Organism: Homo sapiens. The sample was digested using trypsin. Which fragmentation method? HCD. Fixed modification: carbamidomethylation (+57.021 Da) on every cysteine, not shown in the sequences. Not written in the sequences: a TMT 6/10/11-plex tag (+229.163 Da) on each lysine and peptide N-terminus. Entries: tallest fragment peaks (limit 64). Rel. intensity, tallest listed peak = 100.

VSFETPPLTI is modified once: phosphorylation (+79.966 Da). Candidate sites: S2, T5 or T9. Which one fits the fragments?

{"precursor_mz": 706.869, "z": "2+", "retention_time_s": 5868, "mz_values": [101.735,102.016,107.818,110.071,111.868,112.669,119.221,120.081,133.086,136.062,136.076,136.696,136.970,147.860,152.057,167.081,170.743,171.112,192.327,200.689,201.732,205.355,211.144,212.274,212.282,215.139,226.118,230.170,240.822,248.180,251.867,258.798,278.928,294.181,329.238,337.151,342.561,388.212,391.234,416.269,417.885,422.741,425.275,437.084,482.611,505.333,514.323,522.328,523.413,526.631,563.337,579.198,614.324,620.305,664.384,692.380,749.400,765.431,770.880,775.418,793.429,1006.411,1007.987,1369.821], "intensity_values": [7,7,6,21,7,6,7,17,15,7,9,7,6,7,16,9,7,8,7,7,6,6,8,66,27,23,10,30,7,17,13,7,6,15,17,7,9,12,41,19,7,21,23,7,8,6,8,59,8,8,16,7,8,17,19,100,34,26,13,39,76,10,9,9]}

T9 is the modified position, so the peptide reads VSFETPPLT[Phospho]I. Localization to T9 is in line with y5+ at 620.305 and b5+ at 793.429; localization to T5 is not. The evidence from b2+ at 416.269, b4+ at 692.380 and b5+ at 793.429 fits T9 and not S2.

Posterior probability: 99%
Peak annotations: 692.380 b4+ | 793.429 b5+ | 522.328 y5-H3PO4+ | 775.418 b5-H2O+ | 230.170 cleaved tag | 765.431 a5+ | 215.139 y2-H3PO4+ | 425.275 y4-H3PO4+ | 664.384 a4+ | 416.269 b2+ | 329.238 b1+ | 120.081 F immonium | 620.305 y5+ | 563.337 b3+